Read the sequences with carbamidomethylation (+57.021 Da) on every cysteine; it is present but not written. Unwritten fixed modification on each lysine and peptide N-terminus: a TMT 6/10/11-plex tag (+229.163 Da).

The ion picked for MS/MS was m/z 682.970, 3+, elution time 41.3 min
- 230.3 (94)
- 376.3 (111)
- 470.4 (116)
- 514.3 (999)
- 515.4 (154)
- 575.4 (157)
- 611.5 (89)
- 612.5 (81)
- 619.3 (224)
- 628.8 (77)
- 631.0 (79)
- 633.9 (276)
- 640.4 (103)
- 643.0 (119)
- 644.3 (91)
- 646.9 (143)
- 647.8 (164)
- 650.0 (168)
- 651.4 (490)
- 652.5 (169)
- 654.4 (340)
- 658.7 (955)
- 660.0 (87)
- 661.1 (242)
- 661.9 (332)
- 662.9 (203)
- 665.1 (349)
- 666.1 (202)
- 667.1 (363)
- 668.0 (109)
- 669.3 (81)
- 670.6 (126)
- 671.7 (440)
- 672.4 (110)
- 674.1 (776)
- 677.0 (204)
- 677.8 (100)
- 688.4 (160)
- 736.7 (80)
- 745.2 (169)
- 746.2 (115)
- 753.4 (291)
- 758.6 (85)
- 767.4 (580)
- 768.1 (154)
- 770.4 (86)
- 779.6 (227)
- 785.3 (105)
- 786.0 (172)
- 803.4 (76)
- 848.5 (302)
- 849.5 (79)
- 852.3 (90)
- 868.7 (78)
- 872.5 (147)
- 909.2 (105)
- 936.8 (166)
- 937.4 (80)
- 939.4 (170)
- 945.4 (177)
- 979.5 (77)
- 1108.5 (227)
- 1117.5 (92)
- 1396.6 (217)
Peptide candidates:
* SEELCMECQHPNQR (0.99)
Monoisotopic mass: 2045.8920 Da
Matched intensity: 32%
Protein: Tumor necrosis factor alpha-induced protein 3 (TNFAIP3, P21580)
Measured neutral mass: 2045.888 Da
Residues whose order the peaks leave open: S1-E3, C8-Q9, P11-Q13
Ions assigned: y7^2 = 470.4; y4 = 514.3; y4 13C = 515.4; b3 = 575.4; y5 = 651.4; y5 13C = 652.5; parent-H2O^3 = 677.0; b4 = 688.4; b10^2 = 767.4; b5 = 848.5; b5 13C = 849.5; b13^2 = 936.8; y7 = 939.4; b6 = 979.5; b7 = 1108.5; b9 = 1396.6

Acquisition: Sample from Homo sapiens. Protease for the digest: trypsin. For these measurements the instrument was Orbitrap Fusion Lumos and fragmentation was done by CID. Fragment masses are of low resolution, good to about 0.5 m/z.